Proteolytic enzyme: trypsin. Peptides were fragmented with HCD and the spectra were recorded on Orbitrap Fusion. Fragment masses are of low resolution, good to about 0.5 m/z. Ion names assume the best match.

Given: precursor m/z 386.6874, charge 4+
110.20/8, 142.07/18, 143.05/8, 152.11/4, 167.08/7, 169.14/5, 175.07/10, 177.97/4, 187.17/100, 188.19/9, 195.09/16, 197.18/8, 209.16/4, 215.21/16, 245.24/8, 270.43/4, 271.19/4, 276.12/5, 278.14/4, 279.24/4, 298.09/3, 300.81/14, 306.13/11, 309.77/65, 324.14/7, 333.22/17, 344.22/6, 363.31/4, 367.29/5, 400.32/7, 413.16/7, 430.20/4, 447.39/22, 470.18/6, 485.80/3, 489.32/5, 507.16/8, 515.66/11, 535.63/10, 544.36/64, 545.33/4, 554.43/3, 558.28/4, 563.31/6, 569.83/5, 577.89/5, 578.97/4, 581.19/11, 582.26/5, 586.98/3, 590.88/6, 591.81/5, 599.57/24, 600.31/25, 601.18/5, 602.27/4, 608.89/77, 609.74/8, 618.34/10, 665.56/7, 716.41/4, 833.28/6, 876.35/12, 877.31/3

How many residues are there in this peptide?
Residue count: 13.

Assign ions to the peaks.
175.07: y1
276.12: y2
333.22: y3
489.32: y4
618.34: y5
309.77: y5²⁺
367.29: y6²⁺
447.39: y7²⁺
515.66: y8²⁺
544.36: y9²⁺
608.89: y10²⁺
665.56: y11²⁺
215.21: b2
876.35: y7-NH3
197.18: b2-H2O
187.17: a2
110.20: imm. H
877.31: y7-NH3 13C

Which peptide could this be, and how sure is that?
ITIEGHC[Carbamidomethyl]DERGTR
Reliability: firm

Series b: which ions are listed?
b2.